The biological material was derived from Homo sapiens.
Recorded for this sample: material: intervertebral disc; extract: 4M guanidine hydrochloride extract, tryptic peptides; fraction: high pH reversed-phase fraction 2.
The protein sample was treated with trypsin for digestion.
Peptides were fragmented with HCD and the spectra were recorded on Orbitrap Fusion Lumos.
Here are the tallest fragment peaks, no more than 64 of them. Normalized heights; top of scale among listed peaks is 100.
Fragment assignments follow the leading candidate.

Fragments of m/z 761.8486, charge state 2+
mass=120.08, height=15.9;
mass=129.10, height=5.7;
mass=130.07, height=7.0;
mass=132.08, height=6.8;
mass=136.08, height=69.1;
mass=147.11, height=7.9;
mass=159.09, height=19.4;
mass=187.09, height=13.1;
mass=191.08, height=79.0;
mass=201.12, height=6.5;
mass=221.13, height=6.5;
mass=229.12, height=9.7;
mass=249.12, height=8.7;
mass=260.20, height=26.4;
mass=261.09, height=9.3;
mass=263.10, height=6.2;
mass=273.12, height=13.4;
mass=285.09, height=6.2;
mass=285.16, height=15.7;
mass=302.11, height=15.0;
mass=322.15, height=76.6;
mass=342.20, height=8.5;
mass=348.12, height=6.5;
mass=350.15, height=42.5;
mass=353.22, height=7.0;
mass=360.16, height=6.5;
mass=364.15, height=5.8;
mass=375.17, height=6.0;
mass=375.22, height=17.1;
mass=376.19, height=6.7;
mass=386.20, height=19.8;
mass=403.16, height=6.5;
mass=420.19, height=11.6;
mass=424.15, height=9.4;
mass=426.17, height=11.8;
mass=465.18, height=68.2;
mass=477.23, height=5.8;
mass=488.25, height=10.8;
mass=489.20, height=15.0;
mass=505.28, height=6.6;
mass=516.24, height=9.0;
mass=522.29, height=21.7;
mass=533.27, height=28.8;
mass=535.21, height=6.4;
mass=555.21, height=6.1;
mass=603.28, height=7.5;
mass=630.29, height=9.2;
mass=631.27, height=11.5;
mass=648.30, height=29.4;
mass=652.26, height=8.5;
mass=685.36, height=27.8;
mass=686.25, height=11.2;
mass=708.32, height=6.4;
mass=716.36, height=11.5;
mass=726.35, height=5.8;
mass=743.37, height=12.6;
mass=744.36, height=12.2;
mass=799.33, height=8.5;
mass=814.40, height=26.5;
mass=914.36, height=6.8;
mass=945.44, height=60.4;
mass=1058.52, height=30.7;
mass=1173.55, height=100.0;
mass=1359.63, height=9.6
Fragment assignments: 120.08 is Imm-F, 129.10 is y1-H2O, 136.08 is Imm-Y, 147.11 is y1, 159.09 is Imm-W, 201.12 is internal-DI-CO, 229.12 is internal-DI, 260.20 is y2, 261.09 is internal-ME, 263.10 is internal-FD, 302.11 is internal-WD, 322.15 is a2, 350.15 is b2, 360.16 is internal-DIM, 375.22 is y3, 376.19 is internal-FDL, 424.15 is internal-MEY, 426.17 is internal-YFD, 465.18 is b3, 489.20 is internal-DIME, 522.29 is y4, 555.21 is internal-EYFD, 685.36 is y5, 814.40 is y6, 945.44 is y7, 1058.52 is y8, 1173.55 is y9, 1359.63 is y10
Sequences that fit:
1. YWDIMEYFDLK | 0.99
Chemical formula: C74H99N13O20S
Calculated monoisotopic mass: 1521.6850 Da
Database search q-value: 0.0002
Organism: Homo sapiens
Measured neutral mass: 1521.683 Da